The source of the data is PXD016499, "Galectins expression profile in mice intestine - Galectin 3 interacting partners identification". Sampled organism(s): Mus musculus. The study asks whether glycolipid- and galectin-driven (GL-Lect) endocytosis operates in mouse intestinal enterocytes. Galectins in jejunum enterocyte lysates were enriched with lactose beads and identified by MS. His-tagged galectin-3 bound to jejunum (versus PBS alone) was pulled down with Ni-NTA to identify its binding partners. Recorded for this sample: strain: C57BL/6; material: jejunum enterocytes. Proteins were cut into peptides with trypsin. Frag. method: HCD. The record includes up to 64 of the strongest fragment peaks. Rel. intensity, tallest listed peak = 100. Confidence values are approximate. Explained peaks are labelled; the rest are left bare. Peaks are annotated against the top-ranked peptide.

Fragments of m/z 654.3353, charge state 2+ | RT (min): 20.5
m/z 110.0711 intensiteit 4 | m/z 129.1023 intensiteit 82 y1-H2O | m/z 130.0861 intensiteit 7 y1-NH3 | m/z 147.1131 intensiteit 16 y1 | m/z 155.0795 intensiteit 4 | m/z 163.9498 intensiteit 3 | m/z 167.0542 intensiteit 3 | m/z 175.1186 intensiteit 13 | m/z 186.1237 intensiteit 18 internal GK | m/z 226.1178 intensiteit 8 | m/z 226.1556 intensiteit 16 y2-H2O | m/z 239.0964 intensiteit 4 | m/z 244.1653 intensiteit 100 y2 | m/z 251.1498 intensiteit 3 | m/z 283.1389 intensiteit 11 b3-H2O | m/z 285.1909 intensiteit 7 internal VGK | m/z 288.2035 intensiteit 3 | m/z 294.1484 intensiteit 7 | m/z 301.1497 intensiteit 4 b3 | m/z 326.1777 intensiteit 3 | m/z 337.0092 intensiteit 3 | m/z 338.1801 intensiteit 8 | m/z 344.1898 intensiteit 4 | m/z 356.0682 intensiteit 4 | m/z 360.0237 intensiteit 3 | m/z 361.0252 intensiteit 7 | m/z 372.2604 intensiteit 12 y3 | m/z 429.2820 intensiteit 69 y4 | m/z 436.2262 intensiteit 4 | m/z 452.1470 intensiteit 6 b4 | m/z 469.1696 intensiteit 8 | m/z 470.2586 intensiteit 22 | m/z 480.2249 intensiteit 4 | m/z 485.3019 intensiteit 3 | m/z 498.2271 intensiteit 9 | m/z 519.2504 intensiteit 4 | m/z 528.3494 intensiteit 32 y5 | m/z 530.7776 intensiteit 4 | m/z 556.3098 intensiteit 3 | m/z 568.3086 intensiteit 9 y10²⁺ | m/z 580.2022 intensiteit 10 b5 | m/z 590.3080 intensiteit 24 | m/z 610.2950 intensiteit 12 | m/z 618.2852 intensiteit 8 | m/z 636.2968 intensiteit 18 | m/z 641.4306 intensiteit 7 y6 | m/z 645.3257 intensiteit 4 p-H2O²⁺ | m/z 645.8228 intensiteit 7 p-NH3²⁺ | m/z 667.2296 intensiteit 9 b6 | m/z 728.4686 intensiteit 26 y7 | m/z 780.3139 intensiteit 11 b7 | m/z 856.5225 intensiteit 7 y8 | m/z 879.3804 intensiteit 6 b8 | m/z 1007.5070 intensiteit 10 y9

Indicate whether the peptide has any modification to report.
Yes, report trioxidation on C4.

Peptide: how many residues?
Length: 12 residues.

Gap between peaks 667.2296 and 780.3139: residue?
The residue mass of leucine or isoleucine (L/I) is 113.0841, which matches the gap of 113.0843.

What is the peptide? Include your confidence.
GDKC[Trioxidation]QSLVGKPK - probable

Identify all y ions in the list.
y1, y2, y3, y4, y5, y6, y7, y8, y9 and y10.